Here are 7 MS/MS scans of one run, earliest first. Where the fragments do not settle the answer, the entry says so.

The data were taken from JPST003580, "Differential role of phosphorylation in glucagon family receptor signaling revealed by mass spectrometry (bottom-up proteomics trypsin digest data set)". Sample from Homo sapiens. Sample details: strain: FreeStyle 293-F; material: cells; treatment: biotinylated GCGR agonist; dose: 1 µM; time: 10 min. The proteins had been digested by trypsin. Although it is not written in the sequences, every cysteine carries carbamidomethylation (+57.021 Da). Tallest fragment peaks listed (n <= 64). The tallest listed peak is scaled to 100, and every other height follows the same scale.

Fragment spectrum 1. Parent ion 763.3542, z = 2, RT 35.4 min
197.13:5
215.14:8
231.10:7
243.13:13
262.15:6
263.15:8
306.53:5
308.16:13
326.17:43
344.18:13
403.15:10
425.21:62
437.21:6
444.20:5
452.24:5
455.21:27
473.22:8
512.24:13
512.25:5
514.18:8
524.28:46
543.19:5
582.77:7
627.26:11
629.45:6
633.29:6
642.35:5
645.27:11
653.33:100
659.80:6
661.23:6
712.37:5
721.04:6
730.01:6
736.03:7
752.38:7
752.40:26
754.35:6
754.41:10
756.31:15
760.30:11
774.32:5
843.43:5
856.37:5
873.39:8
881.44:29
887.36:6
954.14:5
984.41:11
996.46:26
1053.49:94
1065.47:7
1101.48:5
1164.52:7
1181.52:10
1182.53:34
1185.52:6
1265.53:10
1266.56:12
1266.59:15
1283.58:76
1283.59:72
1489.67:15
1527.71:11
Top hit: EITEGDEVEVYSR [high]
Chemical formula: C64H100N16O27 | Bonds covered: 10 of 12 | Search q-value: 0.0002 | Precursor neutral mass: 1524.694 Da | Order taken from the database: E1-I2, S12-R13
Peak labels:
| m/z | ion |
|---|---|
| 262.15 | y2+ |
| 425.21 | y3+ |
| 524.28 | y4+ |
| 653.33 | y5+ |
| 752.40 | y6+ |
| 881.44 | y7+ |
| 996.46 | y8+ |
| 1053.49 | y9+ |
| 1182.53 | y10+ |
| 1283.58 | y11+ |
| 243.13 | b2+ |
| 344.18 | b3+ |
| 473.22 | b4+ |
| 645.27 | b6+ |
| 774.32 | b7+ |
| 873.39 | b8+ |
| 1101.48 | b10+ |
| 1164.52 | y10-H2O+ |
| 582.77 | y10-H2O++ |
| 1266.56 | y11-NH3+ |
| 633.29 | y11-H2O++ |
| 326.17 | b3-H2O+ |
| 455.21 | b4-H2O+ |
| 512.24 | b5-H2O+ |
| 627.26 | b6-H2O+ |
| 756.31 | b7-H2O+ |
| 984.41 | b9-H2O+ |
| 215.14 | a2+ |
| 754.35 | prec-H2O++ |
| 231.10 | int TE |
| 403.15 | int TEGD |

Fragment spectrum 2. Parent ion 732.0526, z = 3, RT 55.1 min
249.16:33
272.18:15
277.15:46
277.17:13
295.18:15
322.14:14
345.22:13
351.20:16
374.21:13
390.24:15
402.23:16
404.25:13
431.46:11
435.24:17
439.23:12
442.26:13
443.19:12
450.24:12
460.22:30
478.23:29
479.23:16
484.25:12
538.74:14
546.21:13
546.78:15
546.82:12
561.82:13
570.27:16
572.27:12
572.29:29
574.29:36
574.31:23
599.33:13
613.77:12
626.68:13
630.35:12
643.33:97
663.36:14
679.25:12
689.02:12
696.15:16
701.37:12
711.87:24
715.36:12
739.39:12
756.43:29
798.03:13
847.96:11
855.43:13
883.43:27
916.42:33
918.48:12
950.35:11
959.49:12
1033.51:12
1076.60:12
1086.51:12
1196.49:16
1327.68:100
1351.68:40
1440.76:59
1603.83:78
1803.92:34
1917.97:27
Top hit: IYNSIYIGSQDALIAHYPR [high]
Chemical formula: C101H152N26O29 | Bonds covered: 11 of 18 | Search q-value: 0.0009 | Precursor neutral mass: 2193.136 Da | Order taken from the database: I1-Y2, G8-L13, P18-R19
Peak labels:
| m/z | ion |
|---|---|
| 272.18 | y2+ |
| 435.24 | y3+ |
| 572.29 | y4+ |
| 643.33 | y5+ |
| 756.43 | y6+ |
| 1327.68 | y12+ |
| 1440.76 | y13+ |
| 1603.83 | y14+ |
| 1803.92 | y16+ |
| 1917.97 | y17+ |
| 959.49 | y17++ |
| 277.15 | b2+ |
| 478.23 | b4+ |
| 739.39 | y6-NH3+ |
| 711.87 | y13-H2O++ |
| 460.22 | b4-H2O+ |
| 574.29 | b5-NH3+ |
| 249.16 | a2+ |
| 450.24 | a4+ |
| 390.24 | int IYI |

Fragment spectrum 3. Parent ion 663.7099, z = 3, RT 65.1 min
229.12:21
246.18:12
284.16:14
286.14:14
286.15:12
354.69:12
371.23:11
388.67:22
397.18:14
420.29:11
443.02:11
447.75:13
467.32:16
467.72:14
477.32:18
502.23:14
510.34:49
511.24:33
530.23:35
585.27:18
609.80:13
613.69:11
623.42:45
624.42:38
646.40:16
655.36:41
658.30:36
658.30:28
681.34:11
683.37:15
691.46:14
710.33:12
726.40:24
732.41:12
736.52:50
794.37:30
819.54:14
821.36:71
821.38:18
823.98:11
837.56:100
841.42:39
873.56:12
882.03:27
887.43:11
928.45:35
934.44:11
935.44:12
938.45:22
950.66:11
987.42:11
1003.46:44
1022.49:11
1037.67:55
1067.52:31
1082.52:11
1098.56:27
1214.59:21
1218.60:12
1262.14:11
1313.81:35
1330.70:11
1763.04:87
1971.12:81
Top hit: EPPSHQYLSLTLLHLLK [high]
Chemical formula: C93H149N23O25 | Bonds covered: 8 of 16 | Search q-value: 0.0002 | Precursor neutral mass: 1988.108 Da | Order taken from the database: E1-P2, P3-Q6, Y7-L8, H14-K17
Peak labels:
| m/z | ion |
|---|---|
| 510.34 | y4+ |
| 623.42 | y5+ |
| 736.52 | y6+ |
| 837.56 | y7+ |
| 950.66 | y8+ |
| 1037.67 | y9+ |
| 1313.81 | y11+ |
| 1763.04 | y15+ |
| 882.03 | y15++ |
| 819.54 | y7-H2O+ |
| 467.32 | y8-NH3++ |
| 530.23 | b5-H2O+ |
| 658.30 | b6-H2O+ |
| 821.36 | b7-H2O+ |
| 934.44 | b8-H2O+ |
| 935.44 | b8-NH3+ |
| 467.72 | b8-H2O++ |
| 511.24 | b9-H2O++ |
| 477.32 | int LLHL |
| 710.33 | int PPSHQY |

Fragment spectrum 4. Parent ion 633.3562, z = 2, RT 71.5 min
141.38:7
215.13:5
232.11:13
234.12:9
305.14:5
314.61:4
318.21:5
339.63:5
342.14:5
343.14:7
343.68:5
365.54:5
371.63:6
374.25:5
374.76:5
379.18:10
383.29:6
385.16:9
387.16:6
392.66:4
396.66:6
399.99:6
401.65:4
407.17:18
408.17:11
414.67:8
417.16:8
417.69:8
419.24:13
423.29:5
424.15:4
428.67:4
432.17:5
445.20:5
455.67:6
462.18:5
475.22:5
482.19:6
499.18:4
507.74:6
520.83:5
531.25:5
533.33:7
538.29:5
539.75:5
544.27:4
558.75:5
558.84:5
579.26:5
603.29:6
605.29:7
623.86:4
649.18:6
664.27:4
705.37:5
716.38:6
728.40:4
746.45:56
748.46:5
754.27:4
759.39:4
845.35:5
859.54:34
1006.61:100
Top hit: CVFLLTLFPR [fairly high]
Chemical formula: C61H96N14O13S | Bonds covered: 4 of 9 | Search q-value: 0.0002 | Precursor neutral mass: 1264.698 Da | Order taken from the database: C1-V2, L5-L7, F8-R10
Peak labels:
| m/z | ion |
|---|---|
| 419.24 | y3+ |
| 746.45 | y6+ |
| 859.54 | y7+ |
| 1006.61 | y8+ |
| 407.17 | b3+ |
| 716.38 | b6-H2O+ |
| 232.11 | a2+ |
| 379.18 | a3+ |

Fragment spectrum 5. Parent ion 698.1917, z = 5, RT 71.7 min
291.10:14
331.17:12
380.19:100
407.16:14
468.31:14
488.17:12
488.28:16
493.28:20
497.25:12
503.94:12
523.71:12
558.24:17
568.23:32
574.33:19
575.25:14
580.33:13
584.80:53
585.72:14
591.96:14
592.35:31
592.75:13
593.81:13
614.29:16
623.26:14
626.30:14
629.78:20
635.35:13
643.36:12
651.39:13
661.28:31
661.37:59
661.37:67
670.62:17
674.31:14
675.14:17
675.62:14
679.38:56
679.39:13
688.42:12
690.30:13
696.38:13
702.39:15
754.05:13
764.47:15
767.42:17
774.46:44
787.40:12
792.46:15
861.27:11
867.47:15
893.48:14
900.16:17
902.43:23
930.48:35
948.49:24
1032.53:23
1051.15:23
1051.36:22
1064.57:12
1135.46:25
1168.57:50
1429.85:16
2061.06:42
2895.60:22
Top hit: EHLLVSIPLLINHLQAESIVVHTYAAHALER [fairly high]
Chemical formula: C159H256N44O44 | Bonds covered: 11 of 30 | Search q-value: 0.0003 | Precursor neutral mass: 3485.922 Da | Order taken from the database: E1-L3, P8-Q15, A16-V21, H22-T23, A26-H27, A28-R31
Peak labels:
| m/z | ion |
|---|---|
| 488.28 | y4+ |
| 696.38 | y6+ |
| 767.42 | y7+ |
| 930.48 | y8+ |
| 1168.57 | y10+ |
| 584.80 | y10++ |
| 2895.60 | y26+ |
| 380.19 | b3+ |
| 493.28 | b4+ |
| 592.35 | b5+ |
| 679.38 | b6+ |
| 792.46 | b7+ |
| 574.33 | b15+++ |
| 1064.57 | y19-NH3++ |
| 661.37 | b6-H2O+ |
| 774.46 | b7-H2O+ |
| 651.39 | a6+ |
| 688.42 | int PLLINH |

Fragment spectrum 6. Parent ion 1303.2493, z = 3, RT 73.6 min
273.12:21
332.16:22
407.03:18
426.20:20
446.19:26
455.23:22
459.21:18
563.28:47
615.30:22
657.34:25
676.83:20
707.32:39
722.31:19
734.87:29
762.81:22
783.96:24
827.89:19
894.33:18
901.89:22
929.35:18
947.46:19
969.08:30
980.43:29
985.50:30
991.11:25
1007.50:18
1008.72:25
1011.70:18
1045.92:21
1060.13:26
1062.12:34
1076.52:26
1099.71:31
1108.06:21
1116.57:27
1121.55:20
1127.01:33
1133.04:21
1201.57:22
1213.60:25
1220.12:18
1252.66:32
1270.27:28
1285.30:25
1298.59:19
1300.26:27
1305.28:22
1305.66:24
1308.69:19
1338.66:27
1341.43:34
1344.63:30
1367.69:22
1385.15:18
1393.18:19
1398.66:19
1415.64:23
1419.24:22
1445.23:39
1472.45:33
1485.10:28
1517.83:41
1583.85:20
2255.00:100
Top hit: CWTYETAVALDTEIPNELPYNDYFEYFGPDFK [low]
Precursor neutral mass: 3906.726 Da
Peak labels:
| m/z | ion |
|---|---|
| 563.28 | y5+ |
| 2255.00 | y18+ |
| 762.81 | y12-NH3++ |
| 894.33 | b7-H2O+ |

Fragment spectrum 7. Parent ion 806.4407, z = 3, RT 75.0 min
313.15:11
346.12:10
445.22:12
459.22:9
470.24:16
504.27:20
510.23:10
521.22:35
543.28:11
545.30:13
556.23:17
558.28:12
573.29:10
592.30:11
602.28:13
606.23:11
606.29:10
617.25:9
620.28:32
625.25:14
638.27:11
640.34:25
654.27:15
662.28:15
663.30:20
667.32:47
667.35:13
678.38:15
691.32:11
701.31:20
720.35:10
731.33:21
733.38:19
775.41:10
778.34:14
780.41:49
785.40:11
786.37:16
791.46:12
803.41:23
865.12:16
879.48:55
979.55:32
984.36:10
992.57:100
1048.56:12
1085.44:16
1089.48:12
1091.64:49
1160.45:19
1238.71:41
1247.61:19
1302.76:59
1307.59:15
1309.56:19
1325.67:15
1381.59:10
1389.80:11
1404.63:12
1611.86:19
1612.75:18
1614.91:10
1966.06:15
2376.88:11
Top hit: QNVQGLYPQSPLLSTIAEFALK [fairly high]
Chemical formula: C111H177N27O33 | Bonds covered: 8 of 21 | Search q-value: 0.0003 | Precursor neutral mass: 2416.300 Da | Order taken from the database: Q1-Q4, G5-L6, P8-Q9, P11-L13, S14-T15, A17-K22
Peak labels:
| m/z | ion |
|---|---|
| 678.38 | y6+ |
| 791.46 | y7+ |
| 979.55 | y9+ |
| 1302.76 | y12+ |
| 1389.80 | y13+ |
| 1614.91 | y15+ |
| 470.24 | b4+ |
| 640.34 | b6+ |
| 803.41 | b7+ |
| 510.23 | b5-NH3+ |
| 775.41 | a7+ |
Looks chimeric with: GMGGAFVLVLYDEIK, 2+, precursor 806.43. Ions: y4+ 504.27, b6+ 521.22, b7+ 620.28, b8+ 733.38, y6+ 780.41, y7+ 879.48, y8+ 992.57, y9+ 1091.64